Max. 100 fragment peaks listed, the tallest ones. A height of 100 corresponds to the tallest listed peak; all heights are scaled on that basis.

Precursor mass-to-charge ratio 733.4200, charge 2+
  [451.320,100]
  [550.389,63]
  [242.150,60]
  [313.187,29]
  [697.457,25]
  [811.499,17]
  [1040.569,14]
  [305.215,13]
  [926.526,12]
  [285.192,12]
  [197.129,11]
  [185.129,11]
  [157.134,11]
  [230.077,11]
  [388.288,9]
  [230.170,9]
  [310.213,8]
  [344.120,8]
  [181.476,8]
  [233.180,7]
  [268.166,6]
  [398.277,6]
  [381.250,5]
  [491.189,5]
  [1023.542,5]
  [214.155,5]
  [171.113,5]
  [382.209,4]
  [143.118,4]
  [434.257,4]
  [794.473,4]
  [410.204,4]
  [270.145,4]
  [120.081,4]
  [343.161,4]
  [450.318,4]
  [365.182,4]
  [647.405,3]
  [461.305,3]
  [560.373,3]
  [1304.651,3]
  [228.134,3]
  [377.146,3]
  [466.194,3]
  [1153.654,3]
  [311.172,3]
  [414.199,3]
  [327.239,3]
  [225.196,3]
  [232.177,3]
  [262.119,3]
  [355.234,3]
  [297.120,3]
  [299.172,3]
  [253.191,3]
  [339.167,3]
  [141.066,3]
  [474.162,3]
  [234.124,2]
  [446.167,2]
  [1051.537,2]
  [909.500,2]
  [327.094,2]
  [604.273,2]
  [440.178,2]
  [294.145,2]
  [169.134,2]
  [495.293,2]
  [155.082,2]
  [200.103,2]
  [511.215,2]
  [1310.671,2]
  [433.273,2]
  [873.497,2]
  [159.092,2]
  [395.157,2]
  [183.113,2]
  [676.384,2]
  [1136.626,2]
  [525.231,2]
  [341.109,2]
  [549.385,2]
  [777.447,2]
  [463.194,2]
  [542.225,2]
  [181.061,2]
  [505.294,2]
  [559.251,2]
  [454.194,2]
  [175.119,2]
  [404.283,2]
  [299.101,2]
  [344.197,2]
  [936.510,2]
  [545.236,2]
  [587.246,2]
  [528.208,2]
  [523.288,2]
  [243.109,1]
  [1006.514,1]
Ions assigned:
451.32 → y1 +K(tmtpro)
550.39 → y2 +V
697.46 → y3 +F
811.50 → y4 +N
926.53 → y5 +D
1040.57 → y6 +N
1153.65 → y7 +L
242.15 → b3 +AGI
313.19 → b4 +A
794.47 → y4-17
909.50 → y5-17
1023.54 → y6-17
1136.63 → y7-17
523.29 → b6-17
214.16 → a3
285.19 → a4
143.12 → int GI-28
157.13 → int IA-28
171.11 → int GI
185.13 → int IA
228.13 → int LN
230.08 → int ND
234.12 → int NF-28
262.12 → int NF
299.17 → int ALN
343.16 → int LND
344.12 → int NDN
355.23 → int GIAL
377.15 → int DNF
414.20 → int ALND
491.19 → int NDNF
120.08 → Imm-F
305.22 → whole tag
Putative peptide: AGIALNDNFVK(tmtpro)
Reliability: 99%
Molecular formula: C60[13C]7H109N15[15N]2O19
Theoretical neutral mass: 1464.8261 Da
Precursor mass error: -0.5 ppm
Share of listed intensity explained: 69%
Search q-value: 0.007
Neutral mass: 1464.825 Da
Residues the ladder does not order: A1-I3

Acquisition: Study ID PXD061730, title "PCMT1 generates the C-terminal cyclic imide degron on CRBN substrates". Organisms in this study: Homo sapiens and Mus musculus. The sample: run type: fraction series; material: hippocampus; tmt channels: wild type and Crbn knockout mice (4 each); fraction: 4. The digesting enzyme was trypsin. Data were collected with HCD fragmentation on Orbitrap Eclipse.